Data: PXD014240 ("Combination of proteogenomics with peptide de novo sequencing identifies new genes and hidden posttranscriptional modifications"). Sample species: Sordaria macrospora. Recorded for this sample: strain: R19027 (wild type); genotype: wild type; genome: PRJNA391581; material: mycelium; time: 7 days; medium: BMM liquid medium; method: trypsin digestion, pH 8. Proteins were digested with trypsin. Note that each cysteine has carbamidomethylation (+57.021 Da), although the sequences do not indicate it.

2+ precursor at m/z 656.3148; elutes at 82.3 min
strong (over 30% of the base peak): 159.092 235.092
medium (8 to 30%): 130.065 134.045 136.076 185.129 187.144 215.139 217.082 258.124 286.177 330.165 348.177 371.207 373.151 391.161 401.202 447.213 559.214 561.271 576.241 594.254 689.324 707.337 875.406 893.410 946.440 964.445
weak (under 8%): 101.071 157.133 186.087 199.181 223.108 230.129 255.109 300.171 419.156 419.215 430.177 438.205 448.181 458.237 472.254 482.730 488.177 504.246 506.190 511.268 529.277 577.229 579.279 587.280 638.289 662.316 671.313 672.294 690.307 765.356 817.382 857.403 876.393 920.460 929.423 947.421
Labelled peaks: 101.071 is a1 | 134.045 is y1 | 136.076 is immonium Y | 157.133 is AL-CO internal | 159.092 is immonium W | 185.129 is AL internal | 186.087 is b2 | 187.144 is LT-CO internal | 215.139 is LT internal | 217.082 is y2-H2O | 230.129 is WA-CO internal | 235.092 is y2 | 255.109 is b3-H2O | 258.124 is WA internal | 286.177 is ALT internal | 300.171 is LW internal | 330.165 is y3-H2O | 348.177 is y3 | 371.207 is ALW internal | 401.202 is y4-H2O | 419.156 is b4-NH3 | 419.215 is y4 | 458.237 is SALW internal | 472.254 is WALT internal | 506.190 is b5-NH3 | 576.241 is b6-H2O | 577.229 is b6-NH3 | 587.280 is y5-H2O | 594.254 is b6 | 689.324 is b7-H2O | 690.307 is b7-NH3 | 707.337 is b7 | 875.406 is b8-H2O | 876.393 is b8-NH3 | 893.410 is b8 | 946.440 is b9-H2O | 947.421 is b9-NH3 | 964.445 is b9
Candidate: QGSYSALWALTD (prob. 0.99)
Mods: none | Chemical formula: C59H86N14O20 | Intensity explained: 77% | Bonds covered: 7 of 11 | Neutral mass: 1310.615 Da | Cleavage: one end was not made by the enzyme | Order not shown by the fragments: Q1-G2, S3-A6